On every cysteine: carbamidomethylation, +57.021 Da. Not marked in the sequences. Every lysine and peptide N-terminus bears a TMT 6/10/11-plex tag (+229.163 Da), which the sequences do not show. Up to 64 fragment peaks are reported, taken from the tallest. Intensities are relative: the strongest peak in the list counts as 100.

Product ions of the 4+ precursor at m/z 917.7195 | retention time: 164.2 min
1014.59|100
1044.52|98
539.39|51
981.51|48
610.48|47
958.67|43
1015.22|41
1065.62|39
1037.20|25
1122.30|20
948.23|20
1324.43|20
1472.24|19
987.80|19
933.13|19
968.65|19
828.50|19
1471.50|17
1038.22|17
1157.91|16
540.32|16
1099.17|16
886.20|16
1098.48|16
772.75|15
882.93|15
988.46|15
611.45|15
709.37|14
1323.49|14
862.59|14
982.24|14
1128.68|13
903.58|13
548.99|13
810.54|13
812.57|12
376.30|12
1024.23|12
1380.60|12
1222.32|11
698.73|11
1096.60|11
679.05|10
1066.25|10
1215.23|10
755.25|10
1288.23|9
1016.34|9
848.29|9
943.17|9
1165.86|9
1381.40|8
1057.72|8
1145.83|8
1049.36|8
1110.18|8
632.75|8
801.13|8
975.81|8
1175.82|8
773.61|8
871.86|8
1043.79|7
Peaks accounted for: 376.30 [y1 +K] | 539.39 [y2 +Y] | 610.48 [y3 +A] | 709.37 [y4 +V] | 1324.43 [y21(2+)] | 632.75 [b9(2+)] | 755.25 [b11(2+) +ML] | 812.57 [b12(2+) +D] | 886.20 [b13(2+) +M[Oxidation]] | 988.46 [b15(2+) +GF] | 1380.60 [b22(2+)] | 540.32 [y2+i] | 611.45 [y3+i]
First choice: HVVLDEVDQMLDM[Oxidation]GFADQVEEILSVAYK
P(correct): 85%
Other contenders: HVVLDEVDQM[Oxidation]LDMGFADQVEEILSVAYK [5%]
Localization is not certain.
Formula: C157[13C]8H261N35[15N]2O52S2; Share of listed intensity explained: 21%; Backbone bonds with an ion: 11 of 27; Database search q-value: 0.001

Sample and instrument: The sample was taken from Homo sapiens. Digestion was done with trypsin. Note that the data were acquired on Orbitrap Fusion Lumos with CID fragmentation. Fragment m/z values are accurate only to about 0.5.